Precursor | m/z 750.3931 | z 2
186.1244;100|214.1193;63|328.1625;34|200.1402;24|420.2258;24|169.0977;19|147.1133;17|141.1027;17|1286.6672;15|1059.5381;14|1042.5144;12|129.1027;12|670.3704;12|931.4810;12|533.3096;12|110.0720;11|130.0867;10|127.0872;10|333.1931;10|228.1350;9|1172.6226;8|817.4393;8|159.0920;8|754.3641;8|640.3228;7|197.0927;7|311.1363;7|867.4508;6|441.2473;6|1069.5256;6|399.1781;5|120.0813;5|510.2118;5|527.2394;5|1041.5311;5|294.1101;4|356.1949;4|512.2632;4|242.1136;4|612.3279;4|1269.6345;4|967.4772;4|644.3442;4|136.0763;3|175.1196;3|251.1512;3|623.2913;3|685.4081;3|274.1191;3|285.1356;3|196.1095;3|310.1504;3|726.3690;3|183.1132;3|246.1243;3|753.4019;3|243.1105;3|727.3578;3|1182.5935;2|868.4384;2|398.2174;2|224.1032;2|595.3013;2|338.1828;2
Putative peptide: NVNIQNFHISWK
Match confidence: 99%
Calculated mass: 1498.7681 Da
Bonds covered: 10 of 11
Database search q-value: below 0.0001
Protein: Alpha-actinin-1 (ACTN1, P12814)
Precursor neutral mass: 1498.772 Da
Peak assignments: y1 147.11, y2 333.19, y3 420.23, y4 533.31, y5 670.37, y6 817.44, y7 931.48, y8 1059.54, y9 1172.62, y10 1286.67, b2 214.12, b3 328.16, b4 441.25, b8 967.48, y1-H2O 129.10, y1-NH3 130.09, y8-H2O 1041.53, y8-NH3 1042.51, y10-NH3 1269.63, b2-H2O 196.11, b2-NH3 197.09, b3-H2O 310.15, b3-NH3 311.14, a2 186.12, internal NI-CO 200.14, internal NI 228.14, internal QN 243.11, internal SW-CO 246.12, internal HI 251.15, internal SW 274.12, internal FH 285.14, internal HIS 338.18, internal NIQ 356.19, internal FHI 398.22, internal NFH 399.18, internal NFHI 512.26, internal QNFH 527.24, imm H 110.07, imm F 120.08, imm W 159.09

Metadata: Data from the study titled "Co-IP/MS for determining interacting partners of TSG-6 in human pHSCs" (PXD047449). The sample was obtained from Homo sapiens. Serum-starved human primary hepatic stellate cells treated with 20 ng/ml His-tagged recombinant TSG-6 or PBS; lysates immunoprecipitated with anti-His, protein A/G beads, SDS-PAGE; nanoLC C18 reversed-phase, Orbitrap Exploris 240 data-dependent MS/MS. The sample: material: primary hepatic stellate cells; treatment: vehicle (PBS); time: 1 h; extract: anti-His tag co-immunoprecipitation. Digestion was done with trypsin. Fragmentation by HCD.